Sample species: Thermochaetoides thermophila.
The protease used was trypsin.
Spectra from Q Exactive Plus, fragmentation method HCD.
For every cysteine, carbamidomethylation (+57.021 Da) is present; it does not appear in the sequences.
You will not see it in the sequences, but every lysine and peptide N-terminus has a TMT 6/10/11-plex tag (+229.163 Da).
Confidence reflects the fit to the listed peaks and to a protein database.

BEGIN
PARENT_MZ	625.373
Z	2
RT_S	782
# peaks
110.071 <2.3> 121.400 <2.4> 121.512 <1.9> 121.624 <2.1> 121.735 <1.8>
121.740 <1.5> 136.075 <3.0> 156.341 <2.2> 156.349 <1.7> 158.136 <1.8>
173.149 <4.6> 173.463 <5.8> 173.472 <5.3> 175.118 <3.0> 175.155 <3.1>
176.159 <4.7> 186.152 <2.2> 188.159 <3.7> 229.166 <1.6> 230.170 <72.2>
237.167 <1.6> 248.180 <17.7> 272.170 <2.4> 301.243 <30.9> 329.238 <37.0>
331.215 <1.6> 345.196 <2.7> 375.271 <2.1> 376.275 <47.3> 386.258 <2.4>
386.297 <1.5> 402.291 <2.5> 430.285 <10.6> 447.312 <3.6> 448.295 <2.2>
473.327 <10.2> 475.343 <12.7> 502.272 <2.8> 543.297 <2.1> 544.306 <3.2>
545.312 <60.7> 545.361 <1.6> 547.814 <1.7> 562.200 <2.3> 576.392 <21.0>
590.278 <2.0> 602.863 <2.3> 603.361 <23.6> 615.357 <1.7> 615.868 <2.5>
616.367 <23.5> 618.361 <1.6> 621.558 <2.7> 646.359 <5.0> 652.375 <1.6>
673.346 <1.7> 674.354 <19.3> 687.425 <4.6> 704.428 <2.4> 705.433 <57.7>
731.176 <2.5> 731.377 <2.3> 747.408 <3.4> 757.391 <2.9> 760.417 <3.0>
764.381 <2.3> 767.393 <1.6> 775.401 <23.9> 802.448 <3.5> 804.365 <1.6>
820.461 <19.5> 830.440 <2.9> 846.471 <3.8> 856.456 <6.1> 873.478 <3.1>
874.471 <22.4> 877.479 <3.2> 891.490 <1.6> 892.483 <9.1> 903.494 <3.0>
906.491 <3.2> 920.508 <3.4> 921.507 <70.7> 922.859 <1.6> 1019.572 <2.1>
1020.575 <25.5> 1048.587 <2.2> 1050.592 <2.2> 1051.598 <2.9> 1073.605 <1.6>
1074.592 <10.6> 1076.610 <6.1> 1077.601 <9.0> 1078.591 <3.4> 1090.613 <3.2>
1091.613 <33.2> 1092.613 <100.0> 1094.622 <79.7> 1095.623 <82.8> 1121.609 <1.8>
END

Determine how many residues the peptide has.
7 amino acid residues.

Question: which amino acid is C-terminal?
That is lysine (K).

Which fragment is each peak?
mz,ion
376.275,y1
475.343,y2
576.392,y3
705.433,y4
820.461,y5
921.507,y6
329.238,b1
430.285,b2
545.312,b3
674.354,b4
775.401,b5
874.471,b6
687.425,y4-H2O
802.448,y5-H2O
903.494,y6-H2O
757.391,b5-H2O
856.456,b6-H2O
301.243,a1
402.291,a2
646.359,a4
747.408,a5
846.471,a6
616.367,p-H2O++
230.170,intact tag

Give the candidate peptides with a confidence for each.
{"VTDETVK": "99%"}

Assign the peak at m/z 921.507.
The m/z 921.507 peak is y6, meaning the last 6 residues (TDETVK), charge 1+.

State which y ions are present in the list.
y1, y2, y3, y4, y5 and y6.

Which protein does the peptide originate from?
Tryptophan--tRNA ligase, cytoplasmic (CTHT_0061760, G0SFE5, Chaetomium thermophilum), residues 395 to 401.